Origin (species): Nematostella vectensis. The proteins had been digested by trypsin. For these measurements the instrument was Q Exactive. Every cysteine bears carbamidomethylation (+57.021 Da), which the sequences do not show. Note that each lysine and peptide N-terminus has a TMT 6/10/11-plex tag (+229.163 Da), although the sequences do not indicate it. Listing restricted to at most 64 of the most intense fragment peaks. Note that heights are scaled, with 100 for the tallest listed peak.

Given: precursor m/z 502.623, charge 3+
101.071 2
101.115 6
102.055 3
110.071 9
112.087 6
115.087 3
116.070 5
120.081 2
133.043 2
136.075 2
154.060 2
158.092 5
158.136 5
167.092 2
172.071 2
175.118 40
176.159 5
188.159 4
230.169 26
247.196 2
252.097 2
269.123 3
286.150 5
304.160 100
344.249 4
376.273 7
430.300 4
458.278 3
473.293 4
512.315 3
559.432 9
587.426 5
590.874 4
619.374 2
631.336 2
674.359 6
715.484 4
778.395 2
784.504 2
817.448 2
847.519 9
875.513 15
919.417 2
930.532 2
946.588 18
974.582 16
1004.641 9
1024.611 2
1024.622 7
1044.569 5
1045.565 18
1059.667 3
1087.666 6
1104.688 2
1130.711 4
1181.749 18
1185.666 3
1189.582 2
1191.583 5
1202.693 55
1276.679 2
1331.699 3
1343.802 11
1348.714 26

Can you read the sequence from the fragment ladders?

The neutral mass of the precursor (m/z 502.623, 3+) is 1504.847 Da.

y series, reading in from the C-terminus, initial value water plus a proton (19.018):
y1 175.118: +156.100 = R
y2 304.160: +129.042 = E
y(n) 631.336: +327.176 = an open gap
Beyond the last y ion, up to the whole peptide (MH+): 874.52 = an open gap

Series: b; read from: N-terminus; start: a proton (1.007):
b1 587.426: +586.419 = K(+229.16) with the terminal +229.16
b2 715.484: +128.058 = Q
b3 875.513: +160.029 = C(+57.02)
b4 974.582: +99.069 = V
b5 1087.666: +113.084 = L/I
b6 1202.693: +115.027 = D
Last b ion to whole peptide (MH+, less water): 285.15 = maybe E + R, or V + W; order not shown

The matched sequence, KQCVIDER, has a theoretical mass of 1504.844 Da. These steps cannot tell L from I.

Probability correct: 0.99
Assignments:
ion	m/z
y1	175.12
y2	304.16
y5	631.34
b1	587.43
b2	715.48
b3	875.51
b4	974.58
b5	1087.67
b6	1202.69
y1-NH3	158.09
y2-H2O	286.15
b6-NH3	1185.67
a1	559.43
a3	847.52
a4	946.59
a5	1059.67
immonium Q	101.07
immonium E	102.06
immonium R-NH3	112.09
immonium C(cam)	133.04
whole tag	230.17